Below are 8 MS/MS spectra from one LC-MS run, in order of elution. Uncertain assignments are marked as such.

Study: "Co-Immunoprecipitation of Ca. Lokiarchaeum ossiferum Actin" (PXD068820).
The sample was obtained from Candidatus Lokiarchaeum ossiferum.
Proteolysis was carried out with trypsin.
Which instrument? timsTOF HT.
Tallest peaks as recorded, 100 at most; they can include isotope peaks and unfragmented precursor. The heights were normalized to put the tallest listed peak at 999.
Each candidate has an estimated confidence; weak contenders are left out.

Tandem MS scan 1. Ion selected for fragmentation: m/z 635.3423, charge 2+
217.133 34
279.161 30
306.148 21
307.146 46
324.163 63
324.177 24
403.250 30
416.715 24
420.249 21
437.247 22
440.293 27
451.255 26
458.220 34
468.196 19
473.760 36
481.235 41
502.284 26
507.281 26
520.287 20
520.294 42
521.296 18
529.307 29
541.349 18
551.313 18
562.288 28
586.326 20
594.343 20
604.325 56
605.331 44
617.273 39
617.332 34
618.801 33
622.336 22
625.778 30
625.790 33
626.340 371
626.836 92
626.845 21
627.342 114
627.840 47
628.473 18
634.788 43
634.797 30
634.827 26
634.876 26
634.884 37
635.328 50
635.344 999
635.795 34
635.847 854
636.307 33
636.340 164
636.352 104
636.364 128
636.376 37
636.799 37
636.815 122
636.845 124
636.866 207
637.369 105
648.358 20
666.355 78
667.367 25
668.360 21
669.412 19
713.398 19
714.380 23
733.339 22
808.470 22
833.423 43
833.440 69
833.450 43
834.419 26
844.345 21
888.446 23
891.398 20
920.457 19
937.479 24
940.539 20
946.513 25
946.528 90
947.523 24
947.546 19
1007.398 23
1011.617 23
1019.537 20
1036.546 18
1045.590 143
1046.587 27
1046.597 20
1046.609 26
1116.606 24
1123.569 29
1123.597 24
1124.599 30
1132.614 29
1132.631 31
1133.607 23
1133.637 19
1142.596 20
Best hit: SHVIGQAKTGSGK (confidence 30%)
Peak annotations: 306.148 b3-18, 324.163 b3, 437.247 b4, 473.760 y10^2, 562.288 b12^2, 604.325 b6-18, 605.331 b6-18 M+1, 622.336 b6, 626.340 precursor-18^2, 626.845 precursor-18^2 M+1, 635.344 precursor^2, 635.847 precursor^2 M+1, 636.352 precursor^2 M+2, 648.358 y7, 833.450 y9, 946.528 y10, 947.523 y10 M+1, 1045.590 y11, 1046.587 y11 M+1, 1046.597 y11 M+1, 1123.597 b12, 1124.599 b12 M+1

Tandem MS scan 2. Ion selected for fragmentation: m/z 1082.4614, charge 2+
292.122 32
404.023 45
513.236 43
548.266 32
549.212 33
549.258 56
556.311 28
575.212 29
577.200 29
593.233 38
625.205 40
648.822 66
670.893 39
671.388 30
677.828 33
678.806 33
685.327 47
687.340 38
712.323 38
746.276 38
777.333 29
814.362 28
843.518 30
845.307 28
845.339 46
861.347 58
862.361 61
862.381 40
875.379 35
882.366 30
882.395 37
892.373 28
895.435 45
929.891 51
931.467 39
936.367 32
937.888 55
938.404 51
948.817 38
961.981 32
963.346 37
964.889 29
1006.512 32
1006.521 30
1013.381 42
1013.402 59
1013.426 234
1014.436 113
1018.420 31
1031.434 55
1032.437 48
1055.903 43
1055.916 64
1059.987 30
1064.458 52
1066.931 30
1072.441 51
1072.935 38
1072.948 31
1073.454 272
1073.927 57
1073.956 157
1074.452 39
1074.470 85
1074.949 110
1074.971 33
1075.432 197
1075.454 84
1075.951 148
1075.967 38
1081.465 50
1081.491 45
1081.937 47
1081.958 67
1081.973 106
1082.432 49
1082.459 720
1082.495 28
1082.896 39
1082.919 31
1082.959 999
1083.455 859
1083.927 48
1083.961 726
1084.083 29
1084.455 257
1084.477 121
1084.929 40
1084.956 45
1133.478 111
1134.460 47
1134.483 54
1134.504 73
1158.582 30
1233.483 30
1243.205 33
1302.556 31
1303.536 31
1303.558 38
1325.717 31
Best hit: no reliable match

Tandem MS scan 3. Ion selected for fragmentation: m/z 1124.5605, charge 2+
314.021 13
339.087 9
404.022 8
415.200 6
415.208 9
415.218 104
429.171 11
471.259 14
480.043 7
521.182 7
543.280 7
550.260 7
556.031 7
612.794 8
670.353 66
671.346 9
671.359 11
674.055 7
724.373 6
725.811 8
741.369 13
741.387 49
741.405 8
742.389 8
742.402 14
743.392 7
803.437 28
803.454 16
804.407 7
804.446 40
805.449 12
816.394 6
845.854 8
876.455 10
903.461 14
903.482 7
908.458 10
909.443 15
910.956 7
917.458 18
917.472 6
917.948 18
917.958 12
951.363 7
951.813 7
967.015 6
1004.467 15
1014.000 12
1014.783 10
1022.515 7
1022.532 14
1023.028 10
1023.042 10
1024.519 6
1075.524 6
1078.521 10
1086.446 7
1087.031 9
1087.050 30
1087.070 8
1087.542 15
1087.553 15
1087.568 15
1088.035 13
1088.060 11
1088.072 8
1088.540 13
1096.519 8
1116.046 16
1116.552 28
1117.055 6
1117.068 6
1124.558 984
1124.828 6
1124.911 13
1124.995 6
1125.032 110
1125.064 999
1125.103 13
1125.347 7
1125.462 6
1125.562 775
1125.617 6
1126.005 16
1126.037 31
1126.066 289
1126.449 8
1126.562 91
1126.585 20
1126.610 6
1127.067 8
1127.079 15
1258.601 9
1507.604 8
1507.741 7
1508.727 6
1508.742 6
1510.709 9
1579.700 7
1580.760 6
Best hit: unknown

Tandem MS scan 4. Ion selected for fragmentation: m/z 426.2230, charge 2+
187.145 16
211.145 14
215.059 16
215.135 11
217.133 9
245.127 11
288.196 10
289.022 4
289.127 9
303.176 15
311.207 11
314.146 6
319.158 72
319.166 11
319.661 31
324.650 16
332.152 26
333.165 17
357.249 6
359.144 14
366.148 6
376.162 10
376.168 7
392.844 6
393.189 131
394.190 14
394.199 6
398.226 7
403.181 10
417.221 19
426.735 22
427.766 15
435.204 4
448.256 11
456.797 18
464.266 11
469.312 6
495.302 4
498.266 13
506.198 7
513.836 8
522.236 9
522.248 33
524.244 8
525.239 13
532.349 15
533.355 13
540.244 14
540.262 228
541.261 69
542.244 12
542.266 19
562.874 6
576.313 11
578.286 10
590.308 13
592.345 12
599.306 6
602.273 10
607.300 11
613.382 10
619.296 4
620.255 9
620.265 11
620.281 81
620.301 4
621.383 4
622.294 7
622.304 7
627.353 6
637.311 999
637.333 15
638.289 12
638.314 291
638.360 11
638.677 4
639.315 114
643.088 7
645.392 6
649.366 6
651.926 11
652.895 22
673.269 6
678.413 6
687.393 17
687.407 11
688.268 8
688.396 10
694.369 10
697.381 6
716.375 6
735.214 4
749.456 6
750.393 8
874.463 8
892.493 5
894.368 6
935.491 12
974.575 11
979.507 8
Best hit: TLPFSMR (confidence 65%)
Peak annotations: 187.145 a2, 211.145 internal LP, 215.135 b2, 217.133 internal PF-28, 245.127 internal PF, 289.127 y2-17, 319.158 y5^2, 319.661 y5^2 M+1, 366.148 internal FSM, 376.162 y3-17, 393.189 y3, 394.190 y3 M+1, 417.221 precursor-18^2, 522.248 y4-18, 540.262 y4, 541.261 y4 M+1, 542.266 y4 M+2, 619.296 y5-18, 620.281 y5-17, 637.311 y5, 638.314 y5 M+1, 639.315 y5 M+2, 750.393 y6

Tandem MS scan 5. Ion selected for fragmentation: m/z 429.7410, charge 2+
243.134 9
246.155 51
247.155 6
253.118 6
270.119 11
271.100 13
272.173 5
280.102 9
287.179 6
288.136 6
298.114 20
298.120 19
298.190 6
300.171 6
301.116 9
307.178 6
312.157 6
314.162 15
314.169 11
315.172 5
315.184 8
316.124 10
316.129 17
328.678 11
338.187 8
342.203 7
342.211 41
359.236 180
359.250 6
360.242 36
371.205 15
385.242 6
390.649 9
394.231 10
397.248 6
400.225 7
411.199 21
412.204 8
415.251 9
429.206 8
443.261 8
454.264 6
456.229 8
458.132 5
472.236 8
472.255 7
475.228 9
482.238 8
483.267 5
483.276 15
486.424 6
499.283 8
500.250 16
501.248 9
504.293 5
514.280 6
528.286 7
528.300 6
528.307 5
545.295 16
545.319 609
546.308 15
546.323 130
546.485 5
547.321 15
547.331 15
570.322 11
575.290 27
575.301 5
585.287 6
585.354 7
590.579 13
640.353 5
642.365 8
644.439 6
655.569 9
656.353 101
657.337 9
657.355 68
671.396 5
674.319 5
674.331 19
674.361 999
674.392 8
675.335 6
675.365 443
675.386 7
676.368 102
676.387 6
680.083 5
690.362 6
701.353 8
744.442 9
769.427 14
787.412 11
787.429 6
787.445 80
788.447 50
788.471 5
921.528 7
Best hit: not identified

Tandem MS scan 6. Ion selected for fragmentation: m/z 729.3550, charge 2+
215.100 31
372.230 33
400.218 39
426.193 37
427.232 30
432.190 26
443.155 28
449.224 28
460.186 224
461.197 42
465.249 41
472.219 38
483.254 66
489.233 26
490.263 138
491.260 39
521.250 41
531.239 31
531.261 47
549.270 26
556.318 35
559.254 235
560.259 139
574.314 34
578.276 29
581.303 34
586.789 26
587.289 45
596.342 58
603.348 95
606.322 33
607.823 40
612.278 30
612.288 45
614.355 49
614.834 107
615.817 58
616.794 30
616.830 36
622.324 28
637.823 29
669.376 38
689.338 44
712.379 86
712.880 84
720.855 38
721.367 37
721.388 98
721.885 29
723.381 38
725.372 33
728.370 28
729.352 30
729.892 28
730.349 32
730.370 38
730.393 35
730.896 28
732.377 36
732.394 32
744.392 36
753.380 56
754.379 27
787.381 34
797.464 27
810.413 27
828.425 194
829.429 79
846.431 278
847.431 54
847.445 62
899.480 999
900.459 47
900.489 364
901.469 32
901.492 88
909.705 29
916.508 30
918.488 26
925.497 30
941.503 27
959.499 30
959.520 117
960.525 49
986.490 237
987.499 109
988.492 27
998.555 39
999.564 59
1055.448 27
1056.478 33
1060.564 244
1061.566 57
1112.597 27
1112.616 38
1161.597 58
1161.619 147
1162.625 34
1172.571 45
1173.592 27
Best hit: DVMNVPLDEANLK (confidence 45%)
Peak annotations: 215.100 b2, 432.190 a4, 443.155 b4-17, 460.186 b4, 491.260 y9-17^2, 531.261 a5, 556.318 y5-18, 559.254 b5, 560.259 b5 M+1, 574.314 y5, 622.324 y11^2, 689.338 y6, 720.855 precursor-17^2, 899.480 y8, 900.489 y8 M+1, 901.492 y8 M+2, 998.555 y9, 1112.597 y10

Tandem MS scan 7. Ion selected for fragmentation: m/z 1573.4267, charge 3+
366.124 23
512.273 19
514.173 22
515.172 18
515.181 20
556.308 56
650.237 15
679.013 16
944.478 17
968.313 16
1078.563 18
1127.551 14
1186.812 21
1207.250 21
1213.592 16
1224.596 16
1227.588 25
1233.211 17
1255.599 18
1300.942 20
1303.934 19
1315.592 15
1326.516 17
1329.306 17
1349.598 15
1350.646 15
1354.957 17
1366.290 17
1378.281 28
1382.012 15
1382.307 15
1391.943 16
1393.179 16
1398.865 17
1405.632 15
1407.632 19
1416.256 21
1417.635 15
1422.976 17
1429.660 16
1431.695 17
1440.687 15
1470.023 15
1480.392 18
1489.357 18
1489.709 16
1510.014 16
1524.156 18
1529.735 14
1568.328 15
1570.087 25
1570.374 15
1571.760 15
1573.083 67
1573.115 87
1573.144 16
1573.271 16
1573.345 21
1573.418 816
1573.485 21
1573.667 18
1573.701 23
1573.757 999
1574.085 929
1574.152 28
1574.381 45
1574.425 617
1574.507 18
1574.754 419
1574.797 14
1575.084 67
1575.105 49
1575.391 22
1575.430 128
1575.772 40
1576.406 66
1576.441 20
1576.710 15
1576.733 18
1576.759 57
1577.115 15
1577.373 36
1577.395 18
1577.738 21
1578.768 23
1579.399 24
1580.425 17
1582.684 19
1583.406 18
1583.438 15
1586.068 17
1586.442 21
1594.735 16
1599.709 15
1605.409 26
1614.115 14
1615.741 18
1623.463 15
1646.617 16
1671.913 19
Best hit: unknown

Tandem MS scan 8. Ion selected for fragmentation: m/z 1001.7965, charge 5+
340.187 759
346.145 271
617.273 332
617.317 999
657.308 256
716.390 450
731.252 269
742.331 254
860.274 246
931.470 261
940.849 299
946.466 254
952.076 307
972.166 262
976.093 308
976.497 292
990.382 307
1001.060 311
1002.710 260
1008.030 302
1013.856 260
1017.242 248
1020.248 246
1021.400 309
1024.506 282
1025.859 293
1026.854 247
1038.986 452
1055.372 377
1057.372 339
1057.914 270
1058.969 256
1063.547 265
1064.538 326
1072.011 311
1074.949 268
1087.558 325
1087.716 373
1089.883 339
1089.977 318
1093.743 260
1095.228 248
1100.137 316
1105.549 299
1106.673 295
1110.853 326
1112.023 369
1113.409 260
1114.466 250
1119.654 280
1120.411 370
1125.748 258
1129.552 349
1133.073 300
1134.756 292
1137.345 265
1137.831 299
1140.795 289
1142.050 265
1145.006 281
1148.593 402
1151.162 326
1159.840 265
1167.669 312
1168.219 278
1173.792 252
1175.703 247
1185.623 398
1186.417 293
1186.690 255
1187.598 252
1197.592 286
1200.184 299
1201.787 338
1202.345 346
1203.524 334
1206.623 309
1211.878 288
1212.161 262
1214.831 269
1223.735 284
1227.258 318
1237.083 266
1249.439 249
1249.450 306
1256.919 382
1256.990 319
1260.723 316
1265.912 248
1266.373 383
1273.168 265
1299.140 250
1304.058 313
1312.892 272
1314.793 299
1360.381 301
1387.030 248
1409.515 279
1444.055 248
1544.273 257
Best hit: no confident match